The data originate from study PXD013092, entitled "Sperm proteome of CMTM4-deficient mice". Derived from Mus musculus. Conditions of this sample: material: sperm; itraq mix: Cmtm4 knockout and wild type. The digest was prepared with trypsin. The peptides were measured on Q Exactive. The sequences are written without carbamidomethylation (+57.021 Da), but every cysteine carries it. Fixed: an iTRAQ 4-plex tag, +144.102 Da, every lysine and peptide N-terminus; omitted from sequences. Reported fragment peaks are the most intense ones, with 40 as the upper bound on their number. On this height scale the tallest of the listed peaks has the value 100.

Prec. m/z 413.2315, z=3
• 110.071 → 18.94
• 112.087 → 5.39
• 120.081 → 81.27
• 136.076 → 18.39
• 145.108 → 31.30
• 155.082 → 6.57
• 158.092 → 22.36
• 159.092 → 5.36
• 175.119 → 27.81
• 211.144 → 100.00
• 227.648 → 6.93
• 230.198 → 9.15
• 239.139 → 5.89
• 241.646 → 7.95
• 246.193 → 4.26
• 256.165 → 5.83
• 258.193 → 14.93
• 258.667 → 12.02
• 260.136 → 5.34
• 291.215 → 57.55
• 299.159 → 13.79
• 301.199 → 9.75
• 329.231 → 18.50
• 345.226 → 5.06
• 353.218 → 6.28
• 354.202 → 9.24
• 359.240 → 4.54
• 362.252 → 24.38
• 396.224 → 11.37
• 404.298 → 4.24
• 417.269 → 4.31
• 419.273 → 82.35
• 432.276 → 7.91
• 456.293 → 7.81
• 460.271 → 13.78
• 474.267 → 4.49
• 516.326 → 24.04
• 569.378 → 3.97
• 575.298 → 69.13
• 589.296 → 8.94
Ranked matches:
#1 IAMDFPGAK 99%
Modifications: only the fixed ones
Molecular formula: C51[13C]6H92N12[15N]2O14S
Matched intensity: 59%
Cleavages seen: 8 of 8
From protein: Aminomethyltransferase, mitochondrial (Amt, Q8CFA2)
Residues: 298-306
Protein's organism: Mus musculus
Assigned peaks:
  120.081 imm F
  145.108 intact tag
  155.082 int PG
  230.198 a1
  258.193 b1
  258.667 y4^2
  291.215 y1
  329.231 b2
  345.226 y2-NH3
  362.252 y2
  419.273 y3
  432.276 a3
  460.271 b3
  516.326 y4
  575.298 b4